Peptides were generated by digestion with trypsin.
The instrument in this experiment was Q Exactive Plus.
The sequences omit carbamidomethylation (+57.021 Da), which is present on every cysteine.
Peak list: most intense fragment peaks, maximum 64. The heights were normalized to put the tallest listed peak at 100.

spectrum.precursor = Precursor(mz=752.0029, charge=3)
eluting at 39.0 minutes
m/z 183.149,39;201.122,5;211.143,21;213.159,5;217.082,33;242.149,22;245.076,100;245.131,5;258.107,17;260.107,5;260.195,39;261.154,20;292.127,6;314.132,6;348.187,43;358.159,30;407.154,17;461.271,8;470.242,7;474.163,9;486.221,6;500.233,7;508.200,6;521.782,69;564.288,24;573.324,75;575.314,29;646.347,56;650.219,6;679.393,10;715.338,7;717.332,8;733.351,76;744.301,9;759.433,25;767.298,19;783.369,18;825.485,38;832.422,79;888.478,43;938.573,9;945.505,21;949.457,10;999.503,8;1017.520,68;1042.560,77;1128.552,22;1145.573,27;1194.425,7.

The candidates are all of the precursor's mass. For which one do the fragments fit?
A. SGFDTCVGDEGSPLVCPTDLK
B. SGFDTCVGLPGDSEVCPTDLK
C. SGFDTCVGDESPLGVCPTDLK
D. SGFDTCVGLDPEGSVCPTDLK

Choose A, SGFDTCVGDEGSPLVCPTDLK.

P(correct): 99%
Assigned peaks:
260.195 → y2+
573.324 → y5+
733.351 → y6+
832.422 → y7+
945.505 → y8+
1042.560 → y9+
521.782 → y9++
292.127 → b3+
407.154 → b4+
508.200 → b5+
767.298 → b7+
715.338 → y6-H2O+
650.219 → b6-H2O+
1194.425 → b12-H2O+
314.132 → internal PTD
470.242 → internal PLVC
474.163 → internal CPTD